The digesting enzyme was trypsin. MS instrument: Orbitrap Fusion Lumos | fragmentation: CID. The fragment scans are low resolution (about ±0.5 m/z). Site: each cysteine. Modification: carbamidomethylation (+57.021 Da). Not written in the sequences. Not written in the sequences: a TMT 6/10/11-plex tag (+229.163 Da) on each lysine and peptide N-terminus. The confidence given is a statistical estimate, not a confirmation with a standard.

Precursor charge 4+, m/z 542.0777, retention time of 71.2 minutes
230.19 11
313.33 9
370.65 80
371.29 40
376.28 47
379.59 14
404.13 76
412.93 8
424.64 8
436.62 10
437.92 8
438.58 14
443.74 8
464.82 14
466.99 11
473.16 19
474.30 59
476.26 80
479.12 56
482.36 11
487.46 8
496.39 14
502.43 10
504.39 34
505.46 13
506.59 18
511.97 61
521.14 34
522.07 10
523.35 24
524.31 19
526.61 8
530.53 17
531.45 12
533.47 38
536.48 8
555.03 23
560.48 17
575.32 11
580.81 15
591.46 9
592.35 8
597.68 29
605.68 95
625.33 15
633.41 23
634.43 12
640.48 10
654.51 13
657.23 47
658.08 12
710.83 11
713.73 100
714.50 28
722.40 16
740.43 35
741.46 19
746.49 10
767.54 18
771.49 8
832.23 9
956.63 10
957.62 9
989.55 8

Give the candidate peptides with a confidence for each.
EHENLKPLLEQK
P(correct): 99%

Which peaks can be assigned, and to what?
376.28 -> y1, 504.39 -> y2, 633.41 -> y3, 746.49 -> y4, 956.63 -> y6, 479.12 -> y6++, 657.23 -> y7++, 713.73 -> y8++, 771.49 -> y9++, 496.39 -> b2, 625.33 -> b3, 313.33 -> b3++, 370.65 -> b4++, 605.68 -> b6++, 404.13 -> b6+++, 710.83 -> b8++, 474.30 -> b8+++, 511.97 -> b9+++, 722.40 -> b4-NH3, 505.46 -> y2 isotope, 634.43 -> y3 isotope

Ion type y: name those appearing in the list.
y1, y2, y3, y4, y6, y7, y8 and y9.

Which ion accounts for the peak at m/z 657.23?
The m/z 657.23 peak is y7++, meaning the last 7 residues (KPLLEQK), charge 2+.

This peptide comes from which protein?
GRIP and coiled-coil domain-containing protein 2 (GCC2, Q8IWJ2), residues 905 to 916.

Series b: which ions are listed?
b2, b3, b4, b6, b8 and b9.